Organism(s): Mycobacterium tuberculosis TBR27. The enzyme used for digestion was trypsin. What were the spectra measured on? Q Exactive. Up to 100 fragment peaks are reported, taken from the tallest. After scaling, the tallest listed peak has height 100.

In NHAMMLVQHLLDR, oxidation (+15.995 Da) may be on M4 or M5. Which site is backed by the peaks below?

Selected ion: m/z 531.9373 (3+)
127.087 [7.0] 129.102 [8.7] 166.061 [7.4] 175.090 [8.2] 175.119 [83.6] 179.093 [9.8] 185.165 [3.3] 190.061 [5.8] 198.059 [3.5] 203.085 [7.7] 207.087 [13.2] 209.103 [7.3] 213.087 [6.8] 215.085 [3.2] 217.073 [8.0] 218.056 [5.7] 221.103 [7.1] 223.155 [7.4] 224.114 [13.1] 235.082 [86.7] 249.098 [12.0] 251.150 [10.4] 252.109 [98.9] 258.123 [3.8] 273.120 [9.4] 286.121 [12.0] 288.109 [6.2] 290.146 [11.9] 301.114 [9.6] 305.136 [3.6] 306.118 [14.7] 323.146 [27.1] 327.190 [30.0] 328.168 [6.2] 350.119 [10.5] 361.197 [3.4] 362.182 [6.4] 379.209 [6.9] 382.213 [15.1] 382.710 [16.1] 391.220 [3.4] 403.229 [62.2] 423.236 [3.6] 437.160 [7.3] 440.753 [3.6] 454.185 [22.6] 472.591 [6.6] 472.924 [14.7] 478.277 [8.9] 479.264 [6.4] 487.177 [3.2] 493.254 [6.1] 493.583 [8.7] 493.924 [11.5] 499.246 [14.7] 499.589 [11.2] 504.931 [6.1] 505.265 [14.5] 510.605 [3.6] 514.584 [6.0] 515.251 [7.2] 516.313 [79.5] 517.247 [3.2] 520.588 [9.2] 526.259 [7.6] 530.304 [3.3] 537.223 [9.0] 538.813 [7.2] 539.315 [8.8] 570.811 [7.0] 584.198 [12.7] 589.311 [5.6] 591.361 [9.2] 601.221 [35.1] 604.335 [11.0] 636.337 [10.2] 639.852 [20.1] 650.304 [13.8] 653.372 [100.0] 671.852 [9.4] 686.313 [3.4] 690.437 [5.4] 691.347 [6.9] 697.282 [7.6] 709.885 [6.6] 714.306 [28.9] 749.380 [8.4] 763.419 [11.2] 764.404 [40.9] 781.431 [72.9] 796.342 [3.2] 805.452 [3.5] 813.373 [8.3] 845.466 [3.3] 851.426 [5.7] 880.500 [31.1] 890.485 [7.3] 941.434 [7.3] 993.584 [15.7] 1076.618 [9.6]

The answer is M5, corresponding to NHAMM[+15.9949]LVQHLLDR. The ion evidence from b4 at 454.185 and y9^2 at 570.811 matches a modified M5 and not a modification on M4.

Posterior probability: 0.99
Fragment ions: 175.090 int. AM-CO | 175.119 y1 | 203.085 int. AM | 209.103 int. HA | 223.155 int. HL-CO | 224.114 a2 | 235.082 b2-NH3 | 251.150 int. HL | 252.109 b2 | 273.120 y2-NH3 | 290.146 y2 | 301.114 b5^2 | 305.136 b3-H2O | 306.118 b3-NH3 | 323.146 b3 | 327.190 y5^2 | 350.119 int. AMM[+15.9949] | 379.209 int. QHL | 382.213 y6-H2O^2 | 382.710 y6-NH3^2 | 391.220 y6^2 | 403.229 y3 | 437.160 b4-NH3 | 440.753 y7^2 | 454.185 b4 | 478.277 int. LVQH | 479.264 int. HLLD | 487.177 int. HAMM[+15.9949] | 493.924 y12^3 | 510.605 p-CH4SO^3 | 516.313 y4 | 526.259 p-NH3^3 | 537.223 b5-CH4SO | 538.813 y9-CH4SO^2 | 539.315 y9-CH4SO^2 iso1 | 570.811 y9^2 | 584.198 b5-NH3 | 601.221 b5 | 604.335 y10-CH4SO^2 | 636.337 y10^2 | 639.852 y11-CH4SO^2 | 650.304 b6-CH4SO | 653.372 y5 | 671.852 y11^2 | 686.313 a6 | 697.282 b6-NH3 | 714.306 b6 | 749.380 b7-CH4SO | 763.419 y6-H2O | 764.404 y6-NH3 | 781.431 y6 | 796.342 b7-NH3 | 813.373 b7 | 880.500 y7 | 941.434 b8 | 993.584 y8 | 1076.618 y9-CH4SO